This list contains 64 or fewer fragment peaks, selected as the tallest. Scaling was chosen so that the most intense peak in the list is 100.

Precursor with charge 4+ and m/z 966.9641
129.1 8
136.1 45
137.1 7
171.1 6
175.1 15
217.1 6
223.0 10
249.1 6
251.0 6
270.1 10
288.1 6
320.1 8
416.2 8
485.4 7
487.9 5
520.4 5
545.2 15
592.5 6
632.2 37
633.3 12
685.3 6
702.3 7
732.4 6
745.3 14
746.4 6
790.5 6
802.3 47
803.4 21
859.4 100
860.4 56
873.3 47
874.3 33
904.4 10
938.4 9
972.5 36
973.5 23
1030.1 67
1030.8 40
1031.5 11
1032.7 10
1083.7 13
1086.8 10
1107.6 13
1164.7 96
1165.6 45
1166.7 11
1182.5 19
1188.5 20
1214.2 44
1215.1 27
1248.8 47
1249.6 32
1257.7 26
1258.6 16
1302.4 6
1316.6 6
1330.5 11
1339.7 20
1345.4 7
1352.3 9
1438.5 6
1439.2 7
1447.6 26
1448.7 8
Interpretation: YLPREVDPLVYNMSHEDPGDVSYSEIGGLSEQIR
ID confidence: high, 99%
Not ruled out: -
Mods: none
Elemental formula: C169H258N44O58S
Monoisotopic mass: 3863.8312 Da
Precursor mass error: -1.0 ppm
Residues the ladder does not order: Y1-D7, P8-V10, Y11-D17, P18-V21, S24-E25
Labelled peaks:
  136.1 imm(Y)
  175.1 y1
  249.1 a2
  270.1 y2-H2O
  288.1 y2
  416.2 y3
  545.2 y4
  632.2 y5
  633.3 y5 13C
  745.3 y6
  746.4 y6 13C
  802.3 y7
  803.4 y7 13C
  859.4 y8
  860.4 y8 13C
  873.3 b7
  874.3 b7 13C
  904.4 y17(2+)
  972.5 y9
  973.5 y9 13C
  1030.1 b17(2+)
  1164.7 b20(2+) or y31(3+)
  1182.5 b10
  1188.5 y11
  1214.2 b21(2+)
  1248.8 b22-H2O(2+)
  1257.7 b22(2+)
  1330.5 b23-NH3(2+) or b23-H2O(2+)
  1439.2 y26-H2O(2+)
  1447.6 b25(2+)

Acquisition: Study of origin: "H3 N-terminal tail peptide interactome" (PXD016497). Sampled organism(s): Xenopus laevis. Experimental condition: material: egg extract; extract: biotinylated H3.3 N-terminal tail peptide pull-down, streptavidin beads. The protease here was trypsin. MS instrument: Orbitrap Fusion | fragmentation: HCD. Fragment tolerance: 0.5 m/z.